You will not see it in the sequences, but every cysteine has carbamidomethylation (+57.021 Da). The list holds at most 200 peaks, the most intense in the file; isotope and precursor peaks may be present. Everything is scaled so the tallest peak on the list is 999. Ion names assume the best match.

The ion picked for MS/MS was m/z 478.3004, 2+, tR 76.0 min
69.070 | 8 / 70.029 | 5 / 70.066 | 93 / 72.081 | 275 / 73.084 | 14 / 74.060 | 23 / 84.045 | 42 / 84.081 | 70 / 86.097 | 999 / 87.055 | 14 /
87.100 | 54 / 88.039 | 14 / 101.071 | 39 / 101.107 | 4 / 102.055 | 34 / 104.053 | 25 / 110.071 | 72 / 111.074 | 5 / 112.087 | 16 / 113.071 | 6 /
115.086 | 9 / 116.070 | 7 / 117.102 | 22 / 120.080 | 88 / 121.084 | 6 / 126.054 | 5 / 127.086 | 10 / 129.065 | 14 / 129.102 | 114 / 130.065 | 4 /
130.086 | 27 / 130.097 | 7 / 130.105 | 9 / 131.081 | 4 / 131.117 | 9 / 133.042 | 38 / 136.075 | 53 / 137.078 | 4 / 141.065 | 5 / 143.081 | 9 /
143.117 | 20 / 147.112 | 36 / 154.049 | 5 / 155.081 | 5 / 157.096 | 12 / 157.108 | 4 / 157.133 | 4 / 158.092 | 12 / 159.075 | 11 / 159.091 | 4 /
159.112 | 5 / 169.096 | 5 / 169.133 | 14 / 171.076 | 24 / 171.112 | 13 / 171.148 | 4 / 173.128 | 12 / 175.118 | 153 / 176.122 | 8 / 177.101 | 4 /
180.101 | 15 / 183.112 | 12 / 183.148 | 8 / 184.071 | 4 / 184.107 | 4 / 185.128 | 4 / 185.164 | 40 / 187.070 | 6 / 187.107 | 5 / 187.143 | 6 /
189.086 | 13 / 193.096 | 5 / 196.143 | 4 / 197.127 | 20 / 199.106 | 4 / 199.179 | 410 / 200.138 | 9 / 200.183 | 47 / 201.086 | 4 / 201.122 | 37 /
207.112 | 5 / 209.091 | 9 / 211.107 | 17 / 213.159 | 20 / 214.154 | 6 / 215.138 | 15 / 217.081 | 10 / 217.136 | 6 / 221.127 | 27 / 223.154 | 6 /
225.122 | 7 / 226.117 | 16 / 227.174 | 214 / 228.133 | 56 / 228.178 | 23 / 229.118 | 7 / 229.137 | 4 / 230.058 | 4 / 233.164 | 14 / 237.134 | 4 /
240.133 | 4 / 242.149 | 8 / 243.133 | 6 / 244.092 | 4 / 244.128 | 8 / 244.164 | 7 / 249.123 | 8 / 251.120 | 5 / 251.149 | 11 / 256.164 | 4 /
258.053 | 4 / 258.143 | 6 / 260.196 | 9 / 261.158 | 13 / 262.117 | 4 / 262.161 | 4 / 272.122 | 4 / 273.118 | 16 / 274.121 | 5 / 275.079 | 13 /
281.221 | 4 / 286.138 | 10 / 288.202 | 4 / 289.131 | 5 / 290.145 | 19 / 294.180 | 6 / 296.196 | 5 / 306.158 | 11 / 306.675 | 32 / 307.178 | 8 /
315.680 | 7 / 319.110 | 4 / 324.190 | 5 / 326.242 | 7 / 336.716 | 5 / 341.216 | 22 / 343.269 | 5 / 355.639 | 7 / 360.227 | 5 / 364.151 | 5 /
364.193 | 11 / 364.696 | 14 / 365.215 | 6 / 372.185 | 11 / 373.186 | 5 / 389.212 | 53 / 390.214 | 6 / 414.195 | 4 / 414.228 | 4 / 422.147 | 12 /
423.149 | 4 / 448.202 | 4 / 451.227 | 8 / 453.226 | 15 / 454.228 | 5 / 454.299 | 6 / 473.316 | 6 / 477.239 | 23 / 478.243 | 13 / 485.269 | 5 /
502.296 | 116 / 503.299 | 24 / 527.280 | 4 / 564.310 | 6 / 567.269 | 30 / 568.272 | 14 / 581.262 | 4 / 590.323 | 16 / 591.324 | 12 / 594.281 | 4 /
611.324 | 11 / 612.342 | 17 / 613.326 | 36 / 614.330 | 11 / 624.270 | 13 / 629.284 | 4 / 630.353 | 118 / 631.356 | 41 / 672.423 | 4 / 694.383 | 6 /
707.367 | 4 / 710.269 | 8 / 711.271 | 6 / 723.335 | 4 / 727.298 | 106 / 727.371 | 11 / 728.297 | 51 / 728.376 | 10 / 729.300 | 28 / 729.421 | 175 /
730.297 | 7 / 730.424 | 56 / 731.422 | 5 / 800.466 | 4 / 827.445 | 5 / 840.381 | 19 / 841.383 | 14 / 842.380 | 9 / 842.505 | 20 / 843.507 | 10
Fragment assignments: 175.118 (y1+ +R); 290.145 (y2+ +D); 389.212 (y3+ +V); 502.296 (y4+ +I); 630.353 (y5+ +Q); 315.680 (y5++); 729.421 (y6+ +V); 365.215 (y6++); 842.505 (y7+ +L); 227.174 (b2+ +LL); 326.242 (b3+ +V); 454.299 (b4+ +Q); 157.108 (y1-H2O+); 158.092 (y1-NH3+); 273.118 (y2-NH3+); 372.185 (y3-NH3+); 485.269 (y4-NH3+); 612.342 (y5-H2O+); 613.326 (y5-NH3+); 306.675 (y5-H2O++); 199.179 (a2+); 185.164 (internal-LV-CO); 200.138 (internal-VQ-CO); 213.159 (internal-LV); 214.154 (internal-QI-CO); 228.133 (internal-VQ); 242.149 (internal-QI); 341.216 (internal-LVQ); 72.081 (imm. V); 84.045 (imm. Q-NH3); 86.097 (imm. L/I); 88.039 (imm. D); 101.071 (imm. Q); 112.087 (imm. R-NH3); 73.084 (imm. V iso1); 87.100 (imm. L/I iso1); 176.122 (y1+ iso1); 200.183 (a2+ iso1); 228.178 (b2+ iso1); 229.137 (internal-VQ iso1); 274.121 (y2-NH3+ iso1); 307.178 (y5-H2O++ iso1); 373.186 (y3-NH3+ iso1); 390.214 (y3+ iso1); 503.299 (y4+ iso1); 614.330 (y5-NH3+ iso1); 631.356 (y5+ iso1); 730.424 (y6+ iso1); 731.422 (y6+ iso2); 843.507 (y7+ iso1)
Leading candidate: LLVQIVDR
Reliability: 0.99
Calculated mass: 954.5862 Da
Precursor error: +0.0 ppm
Bond coverage: 7 of 7
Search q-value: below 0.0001
Observed mass: 954.586 Da
Likely also present: LLCNFMR [z=2] - 306.158 (y2+); 453.226 (y3+); 567.269 (y4+); 727.298 (y5+); 840.381 (y6+)

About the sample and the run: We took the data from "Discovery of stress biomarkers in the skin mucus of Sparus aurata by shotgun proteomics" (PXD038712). This sample is of Sparus aurata origin. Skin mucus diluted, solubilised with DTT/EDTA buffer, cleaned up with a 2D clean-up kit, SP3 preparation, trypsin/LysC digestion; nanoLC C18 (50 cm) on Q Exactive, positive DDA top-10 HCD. Digestion was done with trypsin. The mass spectrometer was Q Exactive.